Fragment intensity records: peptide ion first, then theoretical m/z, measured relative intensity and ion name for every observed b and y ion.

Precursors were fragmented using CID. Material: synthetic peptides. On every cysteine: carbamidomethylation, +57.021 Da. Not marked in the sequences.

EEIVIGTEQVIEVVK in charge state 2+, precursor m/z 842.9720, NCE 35
246.18 = 9 <y2>
259.09 = 21 <b2>
345.25 = 28 <y3>
372.18 = 99 <b3>
407.76 = 4 <y7^2>
471.24 = 187 <b4>
472.28 = 39 <y8^2>
474.29 = 146 <y4>
551.31 = 1 <y10^2>
584.33 = 195 <b5>
587.38 = 75 <y5>
607.85 = 45 <y11^2>
641.35 = 38 <b6>
657.39 = 33 <y12^2>
686.44 = 29 <y6>
713.93 = 55 <y13^2>
742.40 = 34 <b7>
778.45 = 2 <y14^2>
814.50 = 102 <y7>
871.44 = 31 <b8>
943.55 = 91 <y8>
999.50 = 20 <b9>
1044.59 = 129 <y9>
1098.57 = 62 <b10>
1101.61 = 999 <y10>
1211.65 = 133 <b11>
1214.70 = 345 <y11>
1313.77 = 102 <y12>
1340.69 = 39 <b12>
1426.85 = 15 <y13>
1439.76 = 41 <b13>
1538.83 = 105 <b14>

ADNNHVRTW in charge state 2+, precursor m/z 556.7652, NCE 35
187.07 = 15 <b2>
205.10 = 41 <y1>
301.11 = 16 <b3>
306.14 = 189 <y2>
326.15 = 3 <b6^2>
349.69 = 104 <y5^2>
404.20 = 212 <b7^2>
406.71 = 74 <y6^2>
415.16 = 38 <b4>
454.72 = 259 <b8^2>
462.25 = 699 <y3>
463.73 = 999 <y7^2>
521.25 = 132 <y8^2>
552.22 = 10 <b5>
561.31 = 120 <y4>
651.28 = 333 <b6>
698.37 = 293 <y5>
807.39 = 196 <b7>
812.42 = 69 <y6>
908.43 = 40 <b8>
926.46 = 46 <y7>
1041.49 = 2 <y8>

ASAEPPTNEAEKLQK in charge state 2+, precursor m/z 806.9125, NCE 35
230.11 = 1 <b3>
275.17 = 4 <y2>
359.16 = 19 <b4>
388.26 = 13 <y3>
423.24 = 1 <y7^2>
456.21 = 3 <b5>
480.26 = 1 <y8^2>
516.35 = 27 <y4>
530.79 = 4 <y9^2>
553.26 = 1 <b6>
579.31 = 17 <y10^2>
613.29 = 1 <b12^2>
627.84 = 999 <y11^2>
645.39 = 8 <y5>
654.31 = 5 <b7>
669.83 = 5 <b13^2>
692.36 = 20 <y12^2>
716.43 = 17 <y6>
727.88 = 29 <y13^2>
733.86 = 21 <b14^2>
768.35 = 8 <b8>
771.39 = 13 <y14^2>
845.47 = 10 <y7>
897.39 = 9 <b9>
959.52 = 10 <y8>
968.43 = 3 <b10>
1060.56 = 7 <y9>
1097.47 = 22 <b11>
1157.62 = 46 <y10>
1225.57 = 5 <b12>
1254.67 = 181 <y11>
1338.65 = 15 <b13>
1383.71 = 3 <y12>
1454.75 = 1 <y13>
1466.71 = 10 <b14>